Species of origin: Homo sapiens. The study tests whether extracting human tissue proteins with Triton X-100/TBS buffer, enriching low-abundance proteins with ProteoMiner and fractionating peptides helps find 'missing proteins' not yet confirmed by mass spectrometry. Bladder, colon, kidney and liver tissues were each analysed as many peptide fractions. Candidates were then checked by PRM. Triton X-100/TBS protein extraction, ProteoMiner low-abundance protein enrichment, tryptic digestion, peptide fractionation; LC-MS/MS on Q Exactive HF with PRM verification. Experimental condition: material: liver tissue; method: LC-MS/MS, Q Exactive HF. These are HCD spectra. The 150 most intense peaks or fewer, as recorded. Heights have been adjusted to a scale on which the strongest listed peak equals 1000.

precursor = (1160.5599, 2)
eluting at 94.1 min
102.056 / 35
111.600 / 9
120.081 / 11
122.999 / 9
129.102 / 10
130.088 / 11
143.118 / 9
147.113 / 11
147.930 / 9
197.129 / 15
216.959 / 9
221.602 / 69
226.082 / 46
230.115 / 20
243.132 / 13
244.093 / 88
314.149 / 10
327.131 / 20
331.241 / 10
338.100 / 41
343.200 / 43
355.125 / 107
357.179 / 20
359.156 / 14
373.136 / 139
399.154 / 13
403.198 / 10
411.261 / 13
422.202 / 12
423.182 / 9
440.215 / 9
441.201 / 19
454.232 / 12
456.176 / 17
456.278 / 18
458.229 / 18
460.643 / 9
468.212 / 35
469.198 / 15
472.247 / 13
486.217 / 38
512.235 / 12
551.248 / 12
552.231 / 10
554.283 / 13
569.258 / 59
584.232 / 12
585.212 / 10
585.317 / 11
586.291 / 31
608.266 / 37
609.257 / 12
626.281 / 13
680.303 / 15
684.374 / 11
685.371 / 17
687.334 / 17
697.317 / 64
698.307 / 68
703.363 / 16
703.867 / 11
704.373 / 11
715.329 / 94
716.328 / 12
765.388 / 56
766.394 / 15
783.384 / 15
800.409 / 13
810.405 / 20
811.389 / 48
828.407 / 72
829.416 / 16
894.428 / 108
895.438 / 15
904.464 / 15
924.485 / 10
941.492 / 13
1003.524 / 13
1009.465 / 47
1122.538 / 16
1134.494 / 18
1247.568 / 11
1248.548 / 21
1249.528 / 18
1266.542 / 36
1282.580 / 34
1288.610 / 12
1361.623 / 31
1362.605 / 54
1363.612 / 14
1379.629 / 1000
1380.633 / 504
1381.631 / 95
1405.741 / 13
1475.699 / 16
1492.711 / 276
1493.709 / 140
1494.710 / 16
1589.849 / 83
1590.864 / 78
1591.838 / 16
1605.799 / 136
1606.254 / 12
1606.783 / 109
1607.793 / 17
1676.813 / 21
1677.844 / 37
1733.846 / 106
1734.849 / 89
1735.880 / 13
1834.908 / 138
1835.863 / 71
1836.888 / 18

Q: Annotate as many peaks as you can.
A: 765.388 is y6 | 894.428 is y7 | 1009.465 is y8 | 1122.538 is y9 | 1282.580 is y10 | 1379.629 is y11 | 1492.711 is y12 | 1605.799 is y13 | 1676.813 is y14 | 1733.846 is y15 | 1834.908 is y16 | 244.093 is b2 | 373.136 is b3 | 486.217 is b4 | 715.329 is b7 | 828.407 is b8 | 941.492 is b9 | 357.179 is y3-H2O | 1361.623 is y11-H2O | 1362.605 is y11-NH3 | 1475.699 is y12-NH3 | 226.082 is b2-H2O | 355.125 is b3-H2O | 468.212 is b4-H2O | 469.198 is b4-NH3 | 569.258 is b5-H2O | 626.281 is b6-H2O | 697.317 is b7-H2O | 698.307 is b7-NH3 | 810.405 is b8-H2O | 811.389 is b8-NH3 | 102.056 is a1 | 687.334 is a7 | 800.409 is a8 | 230.115 is int(TGA) | 243.132 is int(EI) | 343.200 is int(ITGA) | 120.081 is imm F | 716.328 is b7 13C | 766.394 is y6 13C | 829.416 is b8 13C | 895.438 is y7 13C | 1363.612 is y11-NH3 13C | 1380.633 is y11 13C | 1381.631 is y11 13C2 | 1493.709 is y12 13C | 1494.710 is y12 13C2 | 1734.849 is y15 13C

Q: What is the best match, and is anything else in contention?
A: ENEITGALLPC(+57.02)LDESRFENL, 99%

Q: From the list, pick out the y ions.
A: y6, y7, y8, y9, y10, y11, y12, y13, y14, y15 and y16.